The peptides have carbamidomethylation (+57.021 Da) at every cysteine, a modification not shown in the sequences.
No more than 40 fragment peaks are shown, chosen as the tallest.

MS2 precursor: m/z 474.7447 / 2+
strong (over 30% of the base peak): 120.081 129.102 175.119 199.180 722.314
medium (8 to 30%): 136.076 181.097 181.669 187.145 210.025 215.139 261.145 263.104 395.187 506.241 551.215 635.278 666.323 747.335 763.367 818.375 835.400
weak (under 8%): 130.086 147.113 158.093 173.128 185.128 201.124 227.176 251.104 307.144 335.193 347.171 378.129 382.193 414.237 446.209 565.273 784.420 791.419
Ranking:
1. ILSEMAER, probability 99%
Mods: none
Molecular formula: C39H69N11O14S
Precursor mass error: +0.2 ppm
Explained intensity: 43%
Cleavages seen: 5 of 7
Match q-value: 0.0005
Organism: Mycobacterium tuberculosis
Precursor neutral mass: 947.475 Da
Order taken from the database: M5-E7
Annotation:
158.093,y(1)-NH3
173.128,internal LS-CO
175.119,y(1)
199.180,a(2)
201.124,internal LS
227.176,b(2)
506.241,y(4)
635.278,y(5)
722.314,y(6)
818.375,y(7)-NH3
835.400,y(7)

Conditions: In terms of species, the sample is from Mycobacterium tuberculosis H37Rv. enzyme=trypsin. Measurements were performed with Orbitrap Eclipse as the instrument.